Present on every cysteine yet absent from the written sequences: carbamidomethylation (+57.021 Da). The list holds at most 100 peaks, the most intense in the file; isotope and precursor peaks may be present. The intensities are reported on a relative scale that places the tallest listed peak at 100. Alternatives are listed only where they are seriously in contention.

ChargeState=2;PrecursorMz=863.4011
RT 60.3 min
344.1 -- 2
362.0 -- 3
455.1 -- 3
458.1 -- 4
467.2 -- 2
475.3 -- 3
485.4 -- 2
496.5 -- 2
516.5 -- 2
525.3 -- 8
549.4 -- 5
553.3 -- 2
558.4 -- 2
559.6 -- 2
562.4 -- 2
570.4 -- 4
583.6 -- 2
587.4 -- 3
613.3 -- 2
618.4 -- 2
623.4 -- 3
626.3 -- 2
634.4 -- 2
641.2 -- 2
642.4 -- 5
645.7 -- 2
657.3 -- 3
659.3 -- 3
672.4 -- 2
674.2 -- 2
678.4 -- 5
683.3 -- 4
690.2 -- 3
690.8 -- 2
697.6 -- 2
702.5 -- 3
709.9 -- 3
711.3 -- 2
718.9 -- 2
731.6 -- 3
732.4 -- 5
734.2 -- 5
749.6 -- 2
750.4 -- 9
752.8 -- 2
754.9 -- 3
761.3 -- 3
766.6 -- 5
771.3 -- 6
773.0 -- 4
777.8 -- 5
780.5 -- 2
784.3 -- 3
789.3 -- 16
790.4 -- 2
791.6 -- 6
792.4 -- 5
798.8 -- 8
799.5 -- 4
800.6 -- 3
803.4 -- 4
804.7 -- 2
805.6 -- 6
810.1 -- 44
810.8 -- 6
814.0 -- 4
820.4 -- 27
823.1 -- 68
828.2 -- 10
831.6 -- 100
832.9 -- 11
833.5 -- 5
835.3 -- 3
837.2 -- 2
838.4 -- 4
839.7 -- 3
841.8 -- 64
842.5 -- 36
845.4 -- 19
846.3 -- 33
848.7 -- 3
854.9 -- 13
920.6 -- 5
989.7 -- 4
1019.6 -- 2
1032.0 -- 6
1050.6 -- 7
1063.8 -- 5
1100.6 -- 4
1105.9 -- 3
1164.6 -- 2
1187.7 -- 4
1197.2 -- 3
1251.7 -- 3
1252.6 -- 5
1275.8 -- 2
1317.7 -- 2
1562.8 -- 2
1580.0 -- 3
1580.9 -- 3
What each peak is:
ion	m/z
y4	549.4
y5	678.4
y6	791.6
y7	920.6
y8^2+	525.3
y9	1164.6
y10	1251.7
y14^2+	798.8
b4	362.0
b5	475.3
b6	562.4
b4-H2O	344.1
b7-H2O	659.3
y14-H2O^2+ or b8-NH3	789.3
Proposed peptide: (carb)-SSSGLSDEEIERM(ox)VK
Match confidence: low, 40%
Runners-up: none of these - low, 60%

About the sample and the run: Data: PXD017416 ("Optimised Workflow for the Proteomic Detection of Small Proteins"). Origin (species): Bacillus subtilis subsp. subtilis str. 168. Experimental condition: strain: 168 trp+; material: cells; extract: Lys-C digest; method: LTQ Orbitrap Elite, CID. Fragmentation by CID. The fragment scans are low resolution (about ±0.5 m/z).